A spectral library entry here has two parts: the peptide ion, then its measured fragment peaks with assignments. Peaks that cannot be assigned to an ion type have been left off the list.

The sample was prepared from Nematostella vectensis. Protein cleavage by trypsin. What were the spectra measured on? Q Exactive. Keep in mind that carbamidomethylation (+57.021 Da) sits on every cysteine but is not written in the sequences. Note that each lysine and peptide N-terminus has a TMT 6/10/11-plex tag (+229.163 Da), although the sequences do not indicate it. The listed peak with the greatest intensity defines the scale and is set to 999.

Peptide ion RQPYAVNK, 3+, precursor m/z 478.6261
101.071 / 99 imm(Q), 136.075 / 183 imm(Y), 230.169 / 805 cleaved tag, 332.160 / 53 internal PYA, 376.275 / 407 y1, 386.270 / 370 b1, 472.949 / 78 precursor-NH3³⁺, 486.333 / 456 a2, 490.317 / 985 y2, 497.302 / 999 b2-NH3,
514.328 / 232 b2, 529.799 / 110 b7²⁺, 589.385 / 447 y3, 594.354 / 101 b3-NH3, 611.379 / 64 b3, 660.421 / 376 y4, 746.448 / 596 a4, 757.417 / 236 b4-NH3, 774.443 / 349 b4, 817.486 / 373 a5,
823.485 / 74 y5, 828.454 / 259 b5-NH3, 845.481 / 505 b5, 916.554 / 253 a6, 920.537 / 160 y6, 944.548 / 179 b6
Match confidence: 99%

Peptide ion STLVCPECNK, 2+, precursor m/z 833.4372
133.043 / 42 imm(C(cam)), 215.138 / 31 internal TL, 230.169 / 999 cleaved tag, 289.206 / 90 a1, 317.201 / 232 b1, 376.274 / 215 y1, 387.131 / 58 internal CPE, 390.254 / 77 a2, 400.238 / 51 b2-H2O, 418.248 / 345 b2,
473.291 / 38 y2-NH3, 490.317 / 137 y2, 503.337 / 176 a3, 513.322 / 64 b3-H2O, 518.740 / 34 y6²⁺, 531.332 / 609 b3, 602.404 / 95 a4, 630.400 / 528 b4, 650.347 / 239 y3, 762.435 / 187 a5,
779.385 / 43 y4, 790.429 / 361 b5, 859.413 / 35 y5-NH3, 876.441 / 768 y5, 1016.524 / 78 b7, 1019.443 / 61 y6-NH3, 1036.472 / 563 y6, 1135.538 / 218 y7, 1176.559 / 33 b8, 1248.624 / 105 y8,
1290.596 / 34 b9, 1349.670 / 106 y9
Match confidence: 99%

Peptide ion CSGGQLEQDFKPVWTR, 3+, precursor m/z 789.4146
101.071 / 81 imm(Q), 102.055 / 61 imm(E), 112.087 / 69 imm(R-NH3), 120.081 / 67 imm(F), 158.092 / 76 y1-NH3, 175.118 / 519 y1, 197.128 / 67 internal PV, 230.169 / 999 cleaved tag, 276.166 / 78 y2, 362.205 / 110 a1,
390.199 / 197 b1, 445.219 / 64 y3-NH3, 477.232 / 68 b2, 505.333 / 56 internal FK, 534.254 / 65 b3, 591.275 / 102 b4, 641.342 / 47 y5-NH3, 658.365 / 332 y5, 691.338 / 76 a5, 719.332 / 326 b5,
832.415 / 151 b6, 961.458 / 149 b7, 1015.624 / 91 y6, 1089.516 / 51 b8, 1162.690 / 768 y7, 1204.542 / 229 b9, 1277.718 / 96 y8, 1351.611 / 48 b10, 1405.774 / 157 y9, 1534.818 / 48 y10,
1680.874 / 49 a11, 1708.866 / 206 b11, 1876.991 / 51 a13, 1904.989 / 80 b13, 1977.033 / 97 y15
Match confidence: 99%